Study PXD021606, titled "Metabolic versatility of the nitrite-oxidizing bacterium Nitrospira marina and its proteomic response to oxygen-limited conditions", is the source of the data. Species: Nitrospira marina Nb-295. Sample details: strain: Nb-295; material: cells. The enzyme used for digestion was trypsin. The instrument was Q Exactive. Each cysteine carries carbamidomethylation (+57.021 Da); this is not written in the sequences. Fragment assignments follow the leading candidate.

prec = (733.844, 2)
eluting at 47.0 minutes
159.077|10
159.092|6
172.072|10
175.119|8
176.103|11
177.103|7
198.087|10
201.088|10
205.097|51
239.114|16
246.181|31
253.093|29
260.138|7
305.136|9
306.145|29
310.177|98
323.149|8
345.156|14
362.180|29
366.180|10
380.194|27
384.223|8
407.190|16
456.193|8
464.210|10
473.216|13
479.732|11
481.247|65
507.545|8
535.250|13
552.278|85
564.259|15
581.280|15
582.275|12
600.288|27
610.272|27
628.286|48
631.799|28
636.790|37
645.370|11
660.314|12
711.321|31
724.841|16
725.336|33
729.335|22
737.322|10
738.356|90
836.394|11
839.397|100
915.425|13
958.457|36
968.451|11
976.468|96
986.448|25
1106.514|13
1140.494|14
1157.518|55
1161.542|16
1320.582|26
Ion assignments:
| m/z | ion |
|---|---|
| 839.40 | y7 |
| 310.18 | y2 |
| 976.47 | y8 |
| 738.36 | y6 |
| 552.28 | y5 |
| 481.25 | y4 |
| 1157.52 | b11 |
| 205.10 | b2 |
| 628.29 | b6 |
| 958.46 | y8-H2O |
| 725.34 | prec-NH3 2+ |
| 711.32 | b7-H2O |
| 306.15 | b3 |
| 631.80 | y11 2+ |
| 600.29 | a6 |
| 610.27 | b6-H2O |
| 1320.58 | b12 |
| 986.45 | b9 |
| 729.34 | b7 |
| 724.84 | prec-H2O 2+ |
| 407.19 | y3-NH3 |
| 239.11 | int(HT) |
| 1161.54 | y10 |
| 581.28 | y10 2+ |
| 1140.49 | b11-NH3 |
| 345.16 | b4-H2O |
| 535.25 | y5-NH3 |
| 473.22 | b5-H2O |
| 915.43 | b8 |
| 660.31 | y12 2+ |
| 968.45 | b9-H2O |
| 479.73 | y8-H2O 2+ |
| 464.21 | y4-NH3 |
| 172.07 | int(GN) |
| 159.08 | int(GT) |
| 323.15 | int(GQH) |
| 177.10 | a2 |
| 159.09 | imm W |
Match: FGTGQHTWAGNYK, very strong
Modifications: none
Formula: C67H91N19O19
Matched intensity: 79%
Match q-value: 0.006